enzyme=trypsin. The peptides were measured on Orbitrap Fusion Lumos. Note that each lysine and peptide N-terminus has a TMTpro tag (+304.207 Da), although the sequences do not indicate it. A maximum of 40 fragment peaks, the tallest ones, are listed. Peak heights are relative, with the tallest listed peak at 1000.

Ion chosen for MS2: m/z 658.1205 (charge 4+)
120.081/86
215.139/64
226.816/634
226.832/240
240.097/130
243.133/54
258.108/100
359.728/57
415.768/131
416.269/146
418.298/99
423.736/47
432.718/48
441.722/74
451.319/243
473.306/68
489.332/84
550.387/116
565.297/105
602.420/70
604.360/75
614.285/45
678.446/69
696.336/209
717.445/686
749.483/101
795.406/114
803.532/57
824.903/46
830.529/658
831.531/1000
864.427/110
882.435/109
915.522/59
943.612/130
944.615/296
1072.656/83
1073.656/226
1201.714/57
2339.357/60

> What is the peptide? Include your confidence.
  MEMVSFSELVLNPVAQVK | almost certain

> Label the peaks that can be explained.
451.319 = y(1); 550.387 = y(2); 678.446 = y(3); 749.483 = y(4); 473.306 = y(6)++; 565.297 = b(2); 696.336 = b(3); 795.406 = b(4); 882.435 = b(5); 831.531 = y(5)-NH3; 416.269 = y(5)-NH3++; 864.427 = b(5)-H2O; 120.081 = Imm-F

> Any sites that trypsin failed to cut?
Count: 0.

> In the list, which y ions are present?
y1, y2, y3, y4 and y6.

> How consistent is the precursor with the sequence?
The m/z calculates to 658.1202, so the error is +0.5 ppm.